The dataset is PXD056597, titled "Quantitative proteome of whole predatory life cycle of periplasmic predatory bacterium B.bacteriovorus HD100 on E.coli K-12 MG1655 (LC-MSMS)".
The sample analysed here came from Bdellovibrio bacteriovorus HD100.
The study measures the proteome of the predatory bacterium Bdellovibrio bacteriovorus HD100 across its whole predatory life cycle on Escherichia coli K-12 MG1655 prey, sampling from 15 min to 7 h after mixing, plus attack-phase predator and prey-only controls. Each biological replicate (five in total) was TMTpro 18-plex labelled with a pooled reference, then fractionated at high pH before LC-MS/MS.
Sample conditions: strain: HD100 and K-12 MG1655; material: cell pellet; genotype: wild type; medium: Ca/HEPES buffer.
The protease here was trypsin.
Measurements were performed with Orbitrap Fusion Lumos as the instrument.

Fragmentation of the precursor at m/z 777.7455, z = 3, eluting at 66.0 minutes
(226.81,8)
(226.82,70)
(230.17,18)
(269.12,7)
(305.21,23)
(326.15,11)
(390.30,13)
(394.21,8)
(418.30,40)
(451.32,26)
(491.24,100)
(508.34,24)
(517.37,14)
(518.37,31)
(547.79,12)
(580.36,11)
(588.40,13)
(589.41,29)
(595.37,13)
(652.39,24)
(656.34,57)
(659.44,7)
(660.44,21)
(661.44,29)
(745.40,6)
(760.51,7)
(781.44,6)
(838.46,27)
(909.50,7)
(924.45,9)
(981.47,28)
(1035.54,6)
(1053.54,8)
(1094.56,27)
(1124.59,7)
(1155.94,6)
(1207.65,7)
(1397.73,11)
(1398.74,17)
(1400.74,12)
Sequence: [TMTpro]-GYMPGNGLIAGSAGEGSGK[TMTpro]
ID confidence: very strong
PTMs: a TMTpro tag on the N-terminus and a TMTpro tag on K19
Chemical formula: C88[13C]14H165N23[15N]4O32S
Error: -1.7 ppm
Matched intensity: 40%
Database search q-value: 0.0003
Labelled peaks: 656.34 b3; 981.47 b7; 838.46 y6; 1094.56 b8; 451.32 y1; 508.34 y2; 652.39 y4; 305.21 intact tag; 595.37 y3; 326.15 internal PGNG; 924.45 b6; 1053.54 y9; 1124.59 y10; 909.50 y7; 1207.65 b9; 269.12 internal PGN; 781.44 y5; 1035.54 y9-H2O